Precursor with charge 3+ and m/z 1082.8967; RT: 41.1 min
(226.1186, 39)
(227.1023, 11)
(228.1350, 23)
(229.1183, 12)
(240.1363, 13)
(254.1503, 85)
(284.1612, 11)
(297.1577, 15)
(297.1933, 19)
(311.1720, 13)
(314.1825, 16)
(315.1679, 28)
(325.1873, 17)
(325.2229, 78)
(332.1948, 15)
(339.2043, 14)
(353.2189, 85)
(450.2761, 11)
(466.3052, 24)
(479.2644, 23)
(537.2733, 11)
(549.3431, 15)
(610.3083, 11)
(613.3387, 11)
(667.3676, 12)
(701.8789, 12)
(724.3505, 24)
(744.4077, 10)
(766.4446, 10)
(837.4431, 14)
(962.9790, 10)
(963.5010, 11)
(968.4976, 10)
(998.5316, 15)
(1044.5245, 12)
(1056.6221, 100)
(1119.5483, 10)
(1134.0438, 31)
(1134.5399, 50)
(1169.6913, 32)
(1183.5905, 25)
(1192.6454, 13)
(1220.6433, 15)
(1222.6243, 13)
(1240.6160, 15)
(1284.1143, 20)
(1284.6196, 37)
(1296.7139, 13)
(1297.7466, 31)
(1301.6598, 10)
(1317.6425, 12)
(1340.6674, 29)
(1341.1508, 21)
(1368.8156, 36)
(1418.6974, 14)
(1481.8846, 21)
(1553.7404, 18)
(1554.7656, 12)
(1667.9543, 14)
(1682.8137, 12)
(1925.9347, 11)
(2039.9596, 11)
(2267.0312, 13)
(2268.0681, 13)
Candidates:
1. TLPVGVISNVGGLDELESNLRDMLGGMFQGK [99%]
Mods: none
Chemical formula: C140H232N38O46S2
Theoretical neutral mass: 3245.6424 Da
Error: +8.0 ppm
Explained intensity: 47%
Source protein: ATP-dependent protease ATPase subunit HslU (hslU, A0A0K2G716)
Protein positions: 202-232
Taxon: Nitrospira moscoviensis
Residues the ladder does not order: T1-V4, G5-V6, G11-L13, E15-L16, S18-M23, Q29-K31
Peak labels: 228.14 is int. GGL; 240.14 is y4++; 254.15 is int. PVG; 314.18 is y3-H2O+; 315.17 is y3-NH3+; 332.19 is y3+; 353.22 is int. PVGV; 450.28 is b5-H2O+; 466.31 is int. PVGVI; 479.26 is y4+; 549.34 is b6-H2O+; 610.31 is y5+; 724.35 is y7+; 837.44 is y8+; 962.98 is y17++; 1134.04 is y21++; 1134.54 is y21++ isotope; 1183.59 is y22++; 1240.62 is y23++; 1284.11 is y24++; 1284.62 is y24++ isotope; 1340.67 is y25++; 1418.70 is y27++; 1553.74 is y14+; 1682.81 is y15+; 2039.96 is y18+

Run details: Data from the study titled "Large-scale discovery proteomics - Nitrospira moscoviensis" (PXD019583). Taxonomy: Nitrospira moscoviensis. The sample: strain: M-1; genome: NZ_CP011801.1; material: cells; medium: NOB mineral salts medium with nitrite; setting: membrane bioreactor, steady state; extract: membrane protein fraction (DDM solubilised). The sample was digested using trypsin. Instrument: Q Exactive.